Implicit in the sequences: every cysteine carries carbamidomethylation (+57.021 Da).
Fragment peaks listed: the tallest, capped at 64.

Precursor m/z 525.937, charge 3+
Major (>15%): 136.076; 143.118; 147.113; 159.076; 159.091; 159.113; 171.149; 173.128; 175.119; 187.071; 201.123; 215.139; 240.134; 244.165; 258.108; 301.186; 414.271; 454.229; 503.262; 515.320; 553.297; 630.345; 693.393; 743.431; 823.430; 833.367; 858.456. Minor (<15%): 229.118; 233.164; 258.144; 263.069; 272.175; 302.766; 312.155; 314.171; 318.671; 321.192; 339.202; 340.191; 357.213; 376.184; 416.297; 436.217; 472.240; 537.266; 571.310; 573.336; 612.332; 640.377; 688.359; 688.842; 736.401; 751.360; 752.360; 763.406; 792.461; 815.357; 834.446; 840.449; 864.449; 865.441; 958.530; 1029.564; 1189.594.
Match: EKVDVM(ox)DLDTIGPK
Confidence in the match: secure, 99%
Chemical formula: C67H114N16O25S
Calculated mass: 1574.7862 Da
Bonds covered: 12 of 13
Stretches of unproven order: E1-K2
Peak assignments:
ion	m/z
y1	147.113
DL-CO internal	201.123
TI internal	215.139
DL internal	229.118
b2-H2O	240.134
y2	244.165
b2	258.144
M(ox)D internal	263.069
y3	301.186
VDV internal	314.171
b3-H2O	339.202
b3	357.213
y4	414.271
b4-H2O	454.229
b4	472.240
y5	515.320
b5-H2O	553.297
b5	571.310
y6-H2O	612.332
y6	630.345
y7	743.431
b7-H2O	815.357
b7	833.367
y8-H2O	840.449
y8	858.456

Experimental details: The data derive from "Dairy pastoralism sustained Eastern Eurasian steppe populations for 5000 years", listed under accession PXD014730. Experimental condition: organism: Homo sapiens (ancient); material: dental calculus; extract: demineralized, SP3 protein extraction. Protein digestion was performed with trypsin. Spectra were acquired on Q Exactive.